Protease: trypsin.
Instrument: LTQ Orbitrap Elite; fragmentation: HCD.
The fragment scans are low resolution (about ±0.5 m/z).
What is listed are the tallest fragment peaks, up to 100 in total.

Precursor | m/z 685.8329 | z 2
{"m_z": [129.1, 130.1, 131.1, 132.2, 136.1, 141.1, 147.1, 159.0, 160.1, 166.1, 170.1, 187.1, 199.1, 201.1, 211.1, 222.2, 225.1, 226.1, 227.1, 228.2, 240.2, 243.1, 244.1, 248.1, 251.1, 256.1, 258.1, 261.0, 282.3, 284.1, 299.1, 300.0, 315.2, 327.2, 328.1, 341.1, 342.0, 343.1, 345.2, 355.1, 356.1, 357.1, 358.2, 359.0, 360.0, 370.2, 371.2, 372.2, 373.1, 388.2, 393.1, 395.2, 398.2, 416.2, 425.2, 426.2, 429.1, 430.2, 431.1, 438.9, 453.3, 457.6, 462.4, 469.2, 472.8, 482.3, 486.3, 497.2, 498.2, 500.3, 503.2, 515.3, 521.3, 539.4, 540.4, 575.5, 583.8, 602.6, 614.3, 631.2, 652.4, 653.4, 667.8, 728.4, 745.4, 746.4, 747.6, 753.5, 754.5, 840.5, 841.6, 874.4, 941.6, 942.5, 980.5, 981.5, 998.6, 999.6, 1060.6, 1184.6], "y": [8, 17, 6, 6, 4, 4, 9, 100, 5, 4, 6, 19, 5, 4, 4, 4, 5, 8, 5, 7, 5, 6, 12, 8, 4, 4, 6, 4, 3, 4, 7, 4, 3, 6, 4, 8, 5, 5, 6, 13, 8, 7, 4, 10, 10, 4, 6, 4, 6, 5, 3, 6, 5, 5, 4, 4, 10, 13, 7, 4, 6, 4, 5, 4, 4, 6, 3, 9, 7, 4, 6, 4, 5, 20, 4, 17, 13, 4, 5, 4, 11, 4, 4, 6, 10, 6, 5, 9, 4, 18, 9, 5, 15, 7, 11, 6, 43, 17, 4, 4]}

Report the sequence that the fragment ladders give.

The 2+ precursor ion, m/z 685.8329, has neutral mass 1369.651 Da.

y ladder (C-terminus first), start = water + proton (19.018):
y1 147.1: +128.1 = K/Q
y2 248.1: +101.0 = T
y3 395.2: +147.1 = F
y4 482.3: +87.1 = S
y5 539.4: +57.1 = G
y6 652.4: +113.0 = L/I
y7 753.5: +101.1 = T
y8 840.5: +87.0 = S
y9 941.6: +101.1 = T
y10 998.6: +57.0 = G
y11 1184.6: +186.0 = W
What remains between the final y ion and the whole peptide (MH+)? 186.1 = a gap that could be W, or A + D, or E + G, or S + V

b ladder (N-terminus first), start = proton (1.007):
b? 187.1: +186.1 = a gap that could be W, or A + D, or E + G, or S + V
b? 373.1: +186.0 = W
b? 430.2: +57.1 = G

Sequence with mass gaps: (186.1 Da)WGTSTLGSFT(K/Q). Any L could be I.

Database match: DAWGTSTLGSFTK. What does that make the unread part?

- DA: calculated 186.064, observed 186.1
Whole peptide: calculated 1369.651 Da, measured 1369.651.

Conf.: near certain
Labelled peaks: 130.1 is y1-NH3, 147.1 is y1, 187.1 is b2, 248.1 is y2, 345.2 is a3, 355.1 is b3-H2O, 373.1 is b3, 395.2 is y3, 430.2 is b4, 482.3 is y4, 503.2 is a5, 521.3 is y5-H2O, 539.4 is y5, 540.4 is y5 M+1, 583.8 is y11-H2O(2+), 652.4 is y6, 653.4 is y6 M+1, 753.5 is y7, 754.5 is y7 M+1, 840.5 is y8, 841.6 is y8 M+1, 941.6 is y9, 942.5 is y9 M+1, 980.5 is y10-H2O, 998.6 is y10, 999.6 is y10 M+1, 1184.6 is y11